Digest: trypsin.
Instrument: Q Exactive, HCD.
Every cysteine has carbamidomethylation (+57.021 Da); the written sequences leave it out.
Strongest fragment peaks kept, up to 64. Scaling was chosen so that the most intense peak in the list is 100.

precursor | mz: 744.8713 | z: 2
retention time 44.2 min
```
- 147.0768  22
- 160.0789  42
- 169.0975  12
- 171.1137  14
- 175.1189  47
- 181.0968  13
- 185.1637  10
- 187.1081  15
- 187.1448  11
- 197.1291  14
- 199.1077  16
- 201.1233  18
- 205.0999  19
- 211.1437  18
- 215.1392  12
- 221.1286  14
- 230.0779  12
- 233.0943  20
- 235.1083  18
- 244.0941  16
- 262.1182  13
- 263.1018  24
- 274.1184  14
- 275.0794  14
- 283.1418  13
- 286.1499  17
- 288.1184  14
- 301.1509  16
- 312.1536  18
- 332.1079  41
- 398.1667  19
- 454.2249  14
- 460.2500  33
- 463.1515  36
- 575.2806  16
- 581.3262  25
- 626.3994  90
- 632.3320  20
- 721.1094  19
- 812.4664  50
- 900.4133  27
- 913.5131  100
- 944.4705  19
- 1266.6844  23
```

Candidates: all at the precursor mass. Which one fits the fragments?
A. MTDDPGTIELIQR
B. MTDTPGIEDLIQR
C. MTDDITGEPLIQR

Answer C: MTDDITGEPLIQR. b and y ions matched: 3 for A, 2 for B and 6 for C.

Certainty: almost certain, 99%
Peak identities: 913.5131 is y_8, 626.3994 is y_5, 812.4664 is y_7, 175.1189 is y_1, 332.1079 is internal TDD, 463.1515 is b_4, 233.0943 is b_2, 205.0999 is a_2, 286.1499 is y_2-17, 288.1184 is internal TGE